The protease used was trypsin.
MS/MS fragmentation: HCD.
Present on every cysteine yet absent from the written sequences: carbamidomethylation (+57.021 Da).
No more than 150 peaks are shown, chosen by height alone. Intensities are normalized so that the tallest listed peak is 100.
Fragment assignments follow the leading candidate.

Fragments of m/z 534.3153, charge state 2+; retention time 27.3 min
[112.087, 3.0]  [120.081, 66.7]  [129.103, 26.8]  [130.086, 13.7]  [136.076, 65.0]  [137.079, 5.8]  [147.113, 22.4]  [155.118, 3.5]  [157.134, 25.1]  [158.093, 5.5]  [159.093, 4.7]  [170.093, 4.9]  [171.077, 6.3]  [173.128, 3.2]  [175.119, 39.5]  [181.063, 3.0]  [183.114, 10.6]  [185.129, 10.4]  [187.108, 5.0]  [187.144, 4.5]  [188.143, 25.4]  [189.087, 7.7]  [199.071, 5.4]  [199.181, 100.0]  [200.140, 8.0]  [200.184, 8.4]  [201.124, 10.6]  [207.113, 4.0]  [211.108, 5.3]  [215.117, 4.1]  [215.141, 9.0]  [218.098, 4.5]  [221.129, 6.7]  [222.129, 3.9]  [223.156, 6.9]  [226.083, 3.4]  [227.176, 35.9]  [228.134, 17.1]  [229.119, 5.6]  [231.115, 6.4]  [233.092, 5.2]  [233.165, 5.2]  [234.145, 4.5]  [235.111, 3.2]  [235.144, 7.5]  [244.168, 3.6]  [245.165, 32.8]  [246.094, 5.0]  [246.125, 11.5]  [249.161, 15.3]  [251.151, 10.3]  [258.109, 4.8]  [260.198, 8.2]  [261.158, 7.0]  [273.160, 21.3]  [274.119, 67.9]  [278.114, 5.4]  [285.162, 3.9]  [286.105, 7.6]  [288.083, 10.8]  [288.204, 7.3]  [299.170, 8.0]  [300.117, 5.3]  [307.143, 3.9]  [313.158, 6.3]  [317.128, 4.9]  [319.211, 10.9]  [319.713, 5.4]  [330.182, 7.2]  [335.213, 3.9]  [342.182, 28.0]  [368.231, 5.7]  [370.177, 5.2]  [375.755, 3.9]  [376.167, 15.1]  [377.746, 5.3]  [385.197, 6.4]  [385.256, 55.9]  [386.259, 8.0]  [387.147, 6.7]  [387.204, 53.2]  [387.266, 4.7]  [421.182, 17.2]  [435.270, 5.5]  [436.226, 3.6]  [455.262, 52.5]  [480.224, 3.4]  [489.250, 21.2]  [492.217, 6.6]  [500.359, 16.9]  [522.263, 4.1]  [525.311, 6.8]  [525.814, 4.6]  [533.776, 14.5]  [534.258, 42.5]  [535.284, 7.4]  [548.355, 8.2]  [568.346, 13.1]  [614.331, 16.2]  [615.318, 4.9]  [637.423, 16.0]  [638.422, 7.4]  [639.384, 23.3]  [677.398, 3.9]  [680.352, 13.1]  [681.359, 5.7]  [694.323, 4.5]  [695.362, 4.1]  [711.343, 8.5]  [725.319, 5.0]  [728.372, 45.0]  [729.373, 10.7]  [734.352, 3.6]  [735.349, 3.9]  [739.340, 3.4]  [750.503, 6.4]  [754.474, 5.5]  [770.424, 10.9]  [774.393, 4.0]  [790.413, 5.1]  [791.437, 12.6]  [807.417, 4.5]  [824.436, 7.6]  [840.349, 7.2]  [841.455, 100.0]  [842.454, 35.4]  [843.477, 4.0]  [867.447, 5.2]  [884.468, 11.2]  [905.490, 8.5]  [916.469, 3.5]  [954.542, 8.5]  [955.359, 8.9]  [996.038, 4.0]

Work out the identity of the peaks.
* 175.119 = y(1)
* 288.204 = y(2)
* 385.256 = y(3)
* 614.331 = y(5)
* 728.372 = y(6)
* 841.455 = y(7)
* 954.542 = y(8)
* 227.176 = b(2)
* 568.346 = b(5)
* 158.093 = y(1)-NH3
* 368.231 = y(3)-NH3
* 711.343 = y(6)-NH3
* 824.436 = y(7)-NH3
* 199.181 = a(2)
* 525.311 = p-H2O^2
* 112.087 = immonium R-NH3
* 200.184 = a(2)+i
* 386.259 = y(3)+i
* 525.814 = p-H2O^2+i
* 729.373 = y(6)+i
* 842.454 = y(7)+i

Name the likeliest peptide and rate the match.
LILNNDPIR
Confidence in the match: 99%
Alternatives: n/a
Probably mixed in: ALNMAIPGGPK [z=2] - y(1) 147.113, b(2) 185.129, y(2) 244.168, b(3) 299.170, y(5) 455.262, y(7) 639.384, y(8) 770.424, y(9) 884.468